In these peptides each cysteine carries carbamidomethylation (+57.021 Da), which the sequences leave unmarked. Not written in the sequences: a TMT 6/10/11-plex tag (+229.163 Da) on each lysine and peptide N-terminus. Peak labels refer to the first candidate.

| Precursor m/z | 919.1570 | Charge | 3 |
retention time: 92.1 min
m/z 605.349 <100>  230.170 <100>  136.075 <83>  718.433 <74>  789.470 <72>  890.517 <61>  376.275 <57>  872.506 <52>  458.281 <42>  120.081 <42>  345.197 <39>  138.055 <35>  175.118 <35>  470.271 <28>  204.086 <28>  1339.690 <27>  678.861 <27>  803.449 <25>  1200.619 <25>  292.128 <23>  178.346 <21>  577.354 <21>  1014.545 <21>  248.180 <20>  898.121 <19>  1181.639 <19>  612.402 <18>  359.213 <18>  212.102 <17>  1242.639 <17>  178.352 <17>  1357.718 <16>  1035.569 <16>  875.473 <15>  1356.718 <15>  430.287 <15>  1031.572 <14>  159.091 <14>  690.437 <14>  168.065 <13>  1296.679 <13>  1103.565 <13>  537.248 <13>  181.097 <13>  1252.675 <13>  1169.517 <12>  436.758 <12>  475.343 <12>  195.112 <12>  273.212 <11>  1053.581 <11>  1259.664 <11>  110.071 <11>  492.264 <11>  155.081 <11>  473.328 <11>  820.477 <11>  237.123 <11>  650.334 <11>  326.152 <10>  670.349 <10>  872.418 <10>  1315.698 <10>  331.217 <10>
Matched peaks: y1 at 175.118; y4 at 470.271; y7 at 820.477; y9 at 1031.572; y11 at 1259.664; y12 at 1356.718; y12^2 at 678.861; b1 at 345.197; b2 at 458.281; b3 at 605.349; b4 at 718.433; b5 at 789.470; b6 at 890.517; b7 at 1053.581; b8 at 1181.639; b9 at 1252.675; y7-NH3 at 803.449; y9-NH3 at 1014.545; y11-NH3 at 1242.639; y12-NH3 at 1339.690; y12-NH3^2 at 670.349; b6-H2O at 872.506; b7-H2O at 1035.569; a2 at 430.287; a3 at 577.354; a4 at 690.437; internal PP at 195.112; internal PN at 212.102; internal YQ at 292.128; internal PPM at 326.152; internal PPMPN at 537.248; Imm-F at 120.081; Imm-Y at 136.075; cleaved tag at 230.170; y12 isotope at 1357.718
Call: DLFIATYQAFPPMPNPPRPPTR
Confidence: near certain
Modifications: only the fixed ones; Share of listed intensity explained: 70%; Backbone bonds with an ion: 15 of 21; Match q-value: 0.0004; From protein: Beta-arrestin-2 (Arrb2, Q91YI4); Protein positions: 79-100; Species: Mus musculus

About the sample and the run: Organisms in this study: Homo sapiens and Mus musculus. Conditions of this sample: material: patient-derived xenograft tumor; clinical group: ER-positive breast cancer; fraction: 04. Digestion: trypsin. MS instrument: LTQ Orbitrap | fragmentation: HCD.